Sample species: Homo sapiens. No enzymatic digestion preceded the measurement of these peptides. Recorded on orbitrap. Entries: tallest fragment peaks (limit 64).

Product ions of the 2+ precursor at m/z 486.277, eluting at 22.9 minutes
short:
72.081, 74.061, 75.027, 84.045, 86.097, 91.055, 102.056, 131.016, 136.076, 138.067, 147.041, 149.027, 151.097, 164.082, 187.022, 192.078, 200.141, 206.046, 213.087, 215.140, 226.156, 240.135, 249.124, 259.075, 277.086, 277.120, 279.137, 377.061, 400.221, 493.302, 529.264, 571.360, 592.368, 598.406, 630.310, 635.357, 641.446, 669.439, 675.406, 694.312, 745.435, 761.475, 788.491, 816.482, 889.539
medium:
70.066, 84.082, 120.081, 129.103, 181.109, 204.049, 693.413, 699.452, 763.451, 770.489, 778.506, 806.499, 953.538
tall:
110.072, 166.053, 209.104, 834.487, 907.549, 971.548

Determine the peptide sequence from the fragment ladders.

Neutral mass 970.539 Da (precursor m/z 486.277, 2+).

y fragments, read from the C-terminus, starting with one water and one proton (19.018):
y1 166.053: +147.035 = M(+15.99)
y2 279.137: +113.084 = L/I
y? 635.357: +356.220 = a gap, not read here
y? 763.451: +128.094 = K
y? 834.487: +71.036 = A
Remaining mass between the last y ion and MH+: 137.06 = H

b ions: N-terminus first, starting mass one proton (1.007):
b2 209.104: +208.097 = a gap (could be A + H, in either order)
b4 493.302: +284.198 = a gap (could be K + R, in either order)
b5 592.368: +99.066 = V
b6 693.413: +101.045 = T
b7 806.499: +113.086 = L/I
Taking water and the last b ion from MH+ leaves 147.04 = M(+15.99)

Across the two ladders, b 493.302 to the complement of y 635.357: 156.11 = R

The peptide in the match is HAKRVTIM[Oxidation], at 970.538 Da by calculation. The ladders do not distinguish L from I.

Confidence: very high
Peak labels: y1 at 166.053; y2 at 279.137; y5 at 635.357; y6 at 763.451; y7 at 834.487; b2 at 209.104; b4 at 493.302; b5 at 592.368; b6 at 693.413; b7 at 806.499; y1-64 at 102.056; y2-64 at 215.140; y5-64 at 571.360; y6-64 at 699.452; y6-18 at 745.435; y7-64 at 770.489; y7-18 at 816.482; b6-18 at 675.406; b7-18 at 788.491; a2 at 181.109; a7 at 778.506; precursor at 971.548; internal AK at 200.141; imm(V) at 72.081; imm(T) at 74.061; imm(K-17) at 84.082; imm(L/I) at 86.097; imm(H) at 110.072